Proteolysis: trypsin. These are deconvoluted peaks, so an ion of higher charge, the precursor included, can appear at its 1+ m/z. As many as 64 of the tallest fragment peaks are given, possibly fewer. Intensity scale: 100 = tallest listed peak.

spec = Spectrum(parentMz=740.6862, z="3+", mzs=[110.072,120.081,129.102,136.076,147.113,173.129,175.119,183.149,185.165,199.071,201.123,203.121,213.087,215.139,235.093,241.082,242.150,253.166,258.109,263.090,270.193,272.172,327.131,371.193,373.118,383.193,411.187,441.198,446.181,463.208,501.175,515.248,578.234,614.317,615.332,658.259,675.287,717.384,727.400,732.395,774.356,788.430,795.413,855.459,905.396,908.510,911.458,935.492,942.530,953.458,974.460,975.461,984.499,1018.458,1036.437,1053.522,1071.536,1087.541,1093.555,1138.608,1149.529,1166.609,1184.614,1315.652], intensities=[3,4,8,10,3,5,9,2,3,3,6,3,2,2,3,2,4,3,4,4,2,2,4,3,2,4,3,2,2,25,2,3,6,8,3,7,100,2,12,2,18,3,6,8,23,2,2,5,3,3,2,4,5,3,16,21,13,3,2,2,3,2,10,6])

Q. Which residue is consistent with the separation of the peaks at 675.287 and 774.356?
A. The difference is 99.069, which corresponds to valine (V), residue mass 99.068.

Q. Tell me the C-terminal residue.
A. Arginine, written R.

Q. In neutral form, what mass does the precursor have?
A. The m/z less the proton mass (1.00728), all multiplied by 3, is 2219.037 Da.

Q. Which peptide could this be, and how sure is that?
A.
  KQEEVLQESLMMVPDC(cam)QR 99%

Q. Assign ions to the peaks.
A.
  120.081 b2-H2O²⁺
  173.129 SL-CO internal
  175.119 y1
  201.123 SL internal
  213.087 PD internal
  235.093 MM-CO internal
  242.150 LQ internal
  258.109 QE internal
  263.090 MM internal
  371.193 LQE internal
  373.118 PDC(cam) internal
  446.181 y3-NH3
  463.208 y3
  501.175 PDC(cam)Q internal
  515.248 b4
  578.234 y4
  614.317 b5
  658.259 y5-NH3
  675.287 y5
  727.400 b6
  774.356 y6
  855.459 b7
  905.396 y7
  984.499 b8
  1036.437 y8
  1053.522 b9-H2O
  1071.536 b9
  1149.529 y9
  1166.609 b10-H2O
  1184.614 b10
  1315.652 b11

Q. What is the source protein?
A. Tubulin-specific chaperone A (LOC126910587, A0A9R0DC61, Spodoptera frugiperda), residues 52 to 69 (other genes whose proteins hold it: 1).

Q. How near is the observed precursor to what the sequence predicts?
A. The error is -0.8 ppm relative to the theoretical m/z of 740.6868.

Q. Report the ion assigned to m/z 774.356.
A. Assignment for m/z 774.356: y6, i.e. the last 6 residues (VPDCQR), charge 1+.